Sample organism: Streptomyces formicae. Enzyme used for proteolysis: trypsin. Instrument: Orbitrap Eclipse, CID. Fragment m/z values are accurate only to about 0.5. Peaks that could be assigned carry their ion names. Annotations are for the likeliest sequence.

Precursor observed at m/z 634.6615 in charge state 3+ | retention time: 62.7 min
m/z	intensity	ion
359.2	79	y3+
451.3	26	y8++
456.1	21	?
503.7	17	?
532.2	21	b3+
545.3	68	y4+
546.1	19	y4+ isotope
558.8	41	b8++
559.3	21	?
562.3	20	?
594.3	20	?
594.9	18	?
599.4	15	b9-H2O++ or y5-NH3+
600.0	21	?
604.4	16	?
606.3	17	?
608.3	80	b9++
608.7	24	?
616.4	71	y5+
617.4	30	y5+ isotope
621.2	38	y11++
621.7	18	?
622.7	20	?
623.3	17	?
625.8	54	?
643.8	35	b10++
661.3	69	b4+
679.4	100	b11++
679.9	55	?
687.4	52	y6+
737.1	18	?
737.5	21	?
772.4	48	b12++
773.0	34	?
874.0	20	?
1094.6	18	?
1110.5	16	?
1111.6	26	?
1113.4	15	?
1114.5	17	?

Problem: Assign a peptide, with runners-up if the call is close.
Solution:
1) [+304.2071]-VAGEPQDDVAAWPSR, probability 99%

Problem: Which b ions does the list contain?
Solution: b3, b4, b8, b9, b10, b11 and b12.